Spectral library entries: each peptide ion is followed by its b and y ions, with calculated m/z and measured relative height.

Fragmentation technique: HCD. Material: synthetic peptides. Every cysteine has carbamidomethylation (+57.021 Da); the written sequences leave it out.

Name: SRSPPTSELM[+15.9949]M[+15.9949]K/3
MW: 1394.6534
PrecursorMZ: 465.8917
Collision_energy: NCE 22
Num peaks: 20
214.616 36 b4(2+)
263.143 43 b5(2+)
277.637 14 y4(2+)
294.148 14 y2
313.666 64 b6(2+)
331.172 14 b3
342.159 7 y5(2+)
357.182 14 b7(2+)
385.675 64 y6(2+)
421.704 21 b8(2+)
428.225 14 b4
441.184 64 y3
478.246 14 b9(2+)
554.268 100 y4
626.326 57 b6
683.310 50 y5
713.358 21 b7
770.342 86 y6
842.400 21 b8
871.390 21 y7

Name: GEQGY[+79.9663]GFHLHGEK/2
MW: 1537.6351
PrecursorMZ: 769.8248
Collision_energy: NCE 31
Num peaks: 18
147.113 29 y1
187.071 44 b2
315.130 15 b3
333.177 70 y3
372.151 8 b4
470.236 55 y4
583.320 53 y5
612.763 49 y10(2+)
676.793 12 y11(2+)
720.379 51 y6
741.314 11 y12(2+)
867.447 24 y7
924.469 36 y8
956.330 25 b8
1069.414 10 b9
1167.498 16 y9
1206.473 42 b10
1224.520 100 y10

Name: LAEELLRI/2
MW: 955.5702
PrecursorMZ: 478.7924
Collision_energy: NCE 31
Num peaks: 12
132.102 4 y1
185.128 34 b2
288.203 14 y2
314.171 4 b3
401.287 22 y3
443.214 3 b4
514.371 23 y4
556.298 1 b5
643.414 42 y5
772.456 100 y6
825.483 6 b7
843.493 71 y7

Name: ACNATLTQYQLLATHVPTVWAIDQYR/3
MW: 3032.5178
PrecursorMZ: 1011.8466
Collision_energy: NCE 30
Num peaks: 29
175.119 2 y1
232.075 31 b2
338.182 5 y2
346.118 22 b3
417.155 15 b4
466.241 21 y3
518.203 6 b5
581.268 7 y4
624.822 2 y10(2+)
631.287 2 b6
694.352 5 y5
765.389 5 y6
828.928 2 y14(2+)
942.012 2 y16(2+)
951.468 13 y7
1006.042 2 y17(2+)
1087.573 12 y18(2+)
1151.584 14 y9
1202.126 28 y20(2+)
1248.637 100 y10
1258.668 14 y21(2+)
1309.192 14 y22(2+)
1344.711 6 y23(2+)
1347.706 15 y11
1401.732 5 y24(2+)
1484.765 11 y12
1585.812 8 y13
1656.849 6 y14
1769.933 2 y15

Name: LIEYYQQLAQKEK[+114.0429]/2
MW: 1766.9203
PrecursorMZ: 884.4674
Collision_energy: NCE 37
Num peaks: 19
227.175 100 b2
261.156 39 y1
356.218 70 b3
390.198 22 y2
518.293 97 y3
519.281 21 b4
646.352 20 y4
682.345 13 b5
717.389 56 y5
810.403 5 b6
830.473 30 y6
938.462 5 b7
958.532 10 y7
1051.546 8 b8
1086.590 6 y8
1249.654 12 y9
1250.642 4 b10
1412.717 6 y10
1541.759 5 y11

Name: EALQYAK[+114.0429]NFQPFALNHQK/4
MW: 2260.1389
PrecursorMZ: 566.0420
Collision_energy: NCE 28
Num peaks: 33
147.113 3 y1
201.087 9 b2
275.171 6 y2
318.843 4 y8(3+)
320.182 3 y5(2+)
412.230 4 y3
429.235 4 y7(2+)
442.230 4 b4
477.761 100 y8(2+)
516.759 2 b8(2+)
526.273 12 y4
529.279 12 y12(3+)
541.791 6 y9(2+)
552.958 12 y13(3+)
605.293 5 b5
607.313 24 y14(3+)
615.325 11 y10(2+)
639.357 17 y5
649.999 3 y15(3+)
654.323 2 b10(2+)
672.346 17 y11(2+)
676.330 5 b6
687.694 3 y16(3+)
705.685 2 b17(3+)
710.394 33 y6
793.415 8 y12(2+)
828.934 4 y13(2+)
857.463 13 y7
910.466 8 y14(2+)
954.516 64 y8
974.495 2 y15(2+)
1082.574 2 y9
1229.643 2 y10

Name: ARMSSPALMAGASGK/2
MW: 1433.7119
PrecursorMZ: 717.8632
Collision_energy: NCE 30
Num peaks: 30
147.113 37 y1
204.134 70 y2
228.146 13 b2
291.166 100 y3
362.203 31 y4
407.716 25 b8(2+)
419.225 60 y5
446.218 4 b4
473.236 31 b9(2+)
490.262 65 y6
508.754 28 b10(2+)
533.250 14 b5
537.265 35 b11(2+)
572.784 3 b12(2+)
616.300 3 b13(2+)
621.302 44 y7
682.345 4 y14(2+)
701.340 36 b7
734.387 14 y8
814.424 78 b8
902.476 34 y10
945.464 72 b9
989.508 14 y11
1016.502 54 b10
1073.523 34 b11
1076.541 5 y12
1144.560 59 b12
1207.581 19 y13
1231.592 38 b13
1288.614 26 b14

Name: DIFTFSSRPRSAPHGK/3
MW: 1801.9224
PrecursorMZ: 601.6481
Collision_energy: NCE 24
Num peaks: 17
147.113 12 y1
204.134 39 y2
229.118 21 b2
376.187 5 b3
425.238 5 y8(2+)
477.234 3 b4
503.289 2 y9(2+)
590.321 16 y11(2+)
596.315 53 y6
647.831 3 b11(2+)
663.855 17 y12(2+)
683.349 7 b12(2+)
714.379 39 y13(2+)
731.875 6 b13(2+)
787.913 100 y14(2+)
800.405 85 b14(2+)
828.916 28 b15(2+)

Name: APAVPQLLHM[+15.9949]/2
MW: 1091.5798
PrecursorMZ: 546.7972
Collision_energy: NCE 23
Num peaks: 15
166.053 3 y1
169.097 7 b2
240.134 15 b3
303.112 4 y2
339.203 55 b4
377.699 7 y6(2+)
416.196 1 y3
464.274 3 b9(2+)
511.279 18 y9(2+)
529.280 1 y4
754.392 100 y6
790.482 1 b8
853.460 5 y7
924.497 10 y8
927.541 3 b9

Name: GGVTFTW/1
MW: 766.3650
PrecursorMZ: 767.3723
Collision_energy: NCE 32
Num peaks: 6
205.097 39 y1
306.145 100 y2
315.166 30 b4
453.213 4 y3
462.235 9 b5
563.282 6 b6

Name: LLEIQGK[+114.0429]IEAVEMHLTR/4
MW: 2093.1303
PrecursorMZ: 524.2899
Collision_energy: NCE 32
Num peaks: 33
175.119 17 y1
227.175 84 b2
263.658 23 y4(2+)
276.167 28 y2
329.179 34 y5(2+)
356.218 52 b3
389.251 48 y3
393.700 18 y6(2+)
400.213 9 y10(3+)
443.234 28 y7(2+)
469.302 11 b4
478.753 45 y8(2+)
480.926 12 y11(3+)
499.933 13 y12(3+)
526.310 83 y4
542.619 13 y13(3+)
543.274 62 y9(2+)
569.303 11 b14(3+)
580.314 36 y14(3+)
599.816 68 y10(2+)
657.350 74 y5
661.023 12 y16(3+)
720.885 32 y11(2+)
749.396 100 y12(2+)
786.393 72 y6
813.425 25 y13(2+)
869.967 16 y14(2+)
885.461 48 y7
896.520 10 b7
934.488 7 y15(2+)
956.498 59 y8
1085.541 53 y9
1198.625 24 y10